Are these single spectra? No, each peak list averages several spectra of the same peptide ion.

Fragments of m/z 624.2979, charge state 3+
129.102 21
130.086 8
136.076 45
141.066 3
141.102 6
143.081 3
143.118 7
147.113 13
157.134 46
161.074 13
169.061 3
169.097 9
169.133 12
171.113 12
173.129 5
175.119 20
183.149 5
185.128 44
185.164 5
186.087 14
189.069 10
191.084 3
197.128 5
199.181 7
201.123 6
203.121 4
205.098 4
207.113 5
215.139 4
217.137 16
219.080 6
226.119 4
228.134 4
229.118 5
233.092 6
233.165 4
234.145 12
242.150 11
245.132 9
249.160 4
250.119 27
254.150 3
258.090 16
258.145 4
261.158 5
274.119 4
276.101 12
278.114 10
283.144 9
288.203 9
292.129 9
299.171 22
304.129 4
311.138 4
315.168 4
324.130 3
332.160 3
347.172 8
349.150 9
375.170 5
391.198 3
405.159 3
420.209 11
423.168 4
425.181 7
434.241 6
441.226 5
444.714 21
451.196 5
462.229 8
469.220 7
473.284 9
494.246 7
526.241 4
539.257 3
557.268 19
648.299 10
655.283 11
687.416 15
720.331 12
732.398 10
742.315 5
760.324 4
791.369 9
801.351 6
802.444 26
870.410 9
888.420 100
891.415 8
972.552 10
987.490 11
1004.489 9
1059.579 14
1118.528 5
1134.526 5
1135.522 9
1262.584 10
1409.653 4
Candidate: IANYFGSMVPAYHGESK, firm
Modifications: none; Molecular formula: C85H123N21O25S; Backbone bonds with an ion: 13 of 16; Protein: Bifunctional purine biosynthesis protein PurH (purH, P15639); Location: 190-206; Protein's organism: Escherichia coli; Order not fixed by the main ion series: I1-A2, G6-S7, G14-E15
Peak assignments: 129.102 is y(1)-H2O, 130.086 is y(1)-NH3, 136.076 is imm(Y), 141.102 is int. PA-CO, 147.113 is y(1), 157.134 is a(2), 169.097 is int. PA, 169.133 is int. VP-CO, 185.128 is b(2), 186.087 is int. AN, 191.084 is int. SM-CO, 197.128 is int. VP, 205.098 is int. FG, 219.080 is int. SM, 234.145 is y(2), 250.119 is int. NY-CO, 258.090 is int. GSM-H2O, 274.119 is int. FGS-H2O, 276.101 is int. GSM, 278.114 is int. NY, 283.144 is int. YF-CO, 292.129 is int. FGS, 299.171 is b(3), 311.138 is int. YF, 324.130 is int. HGE, 332.160 is int. PAY, 349.150 is int. ANY, 375.170 is int. GSMV, 420.209 is y(4), 423.168 is int. FGSM, 425.181 is int. NYF, 444.714 is y(8)^2+, 469.220 is int. PAYH, 494.246 is y(9)^2+, 526.241 is int. PAYHG, 539.257 is y(5)-H2O, 557.268 is y(5), 655.283 is int. PAYHGE, 720.331 is y(6), 791.369 is y(7), 870.410 is y(8)-H2O, 888.420 is y(8), 987.490 is y(9), 1118.528 is y(10), 1134.526 is b(11)-NH3, 1262.584 is y(12), 1409.653 is y(13)

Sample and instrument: The sample comes from Escherichia coli. The spectra were recorded with HCD fragmentation.